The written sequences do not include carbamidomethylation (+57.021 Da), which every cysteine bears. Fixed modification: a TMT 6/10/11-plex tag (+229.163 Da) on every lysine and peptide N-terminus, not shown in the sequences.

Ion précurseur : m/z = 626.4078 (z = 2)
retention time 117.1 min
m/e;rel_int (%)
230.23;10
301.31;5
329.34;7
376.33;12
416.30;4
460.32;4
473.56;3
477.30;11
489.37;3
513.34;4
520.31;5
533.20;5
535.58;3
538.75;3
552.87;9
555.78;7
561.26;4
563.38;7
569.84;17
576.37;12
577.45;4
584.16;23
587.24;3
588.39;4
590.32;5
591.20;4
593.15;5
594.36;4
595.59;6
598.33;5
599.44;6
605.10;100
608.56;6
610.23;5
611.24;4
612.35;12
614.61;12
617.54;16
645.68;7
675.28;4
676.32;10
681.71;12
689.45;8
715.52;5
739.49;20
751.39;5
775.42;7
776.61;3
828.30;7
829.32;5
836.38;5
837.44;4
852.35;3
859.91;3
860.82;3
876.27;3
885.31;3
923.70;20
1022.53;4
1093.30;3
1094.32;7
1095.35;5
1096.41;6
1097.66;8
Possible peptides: {"VSFLVTK": "99%"}
Modifications: only the fixed ones
Formula: C54[13C]8H104N10[15N]2O14
Theoretical neutral mass: 1250.8004 Da
Precursor error: +0.5 ppm
Bonds covered: 6 of 6
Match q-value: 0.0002
Organism: Homo sapiens
Fragment matches:
- 301.31: a1
- 329.34: b1
- 376.33: y1
- 416.30: b2
- 460.32: y2-NH3
- 477.30: y2
- 563.38: b3
- 576.37: y3
- 577.45: y3 iso1
- 617.54: precursor-H2O++
- 676.32: b4
- 689.45: y4
- 775.42: b5
- 776.61: b5 iso1
- 923.70: y6

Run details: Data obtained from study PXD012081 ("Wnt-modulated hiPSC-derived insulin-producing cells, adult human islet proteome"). Species sampled: Homo sapiens. Digest: trypsin. Fragmentation: CID; instrument: Orbitrap Fusion. Fragment masses are of low resolution, good to about 0.5 m/z.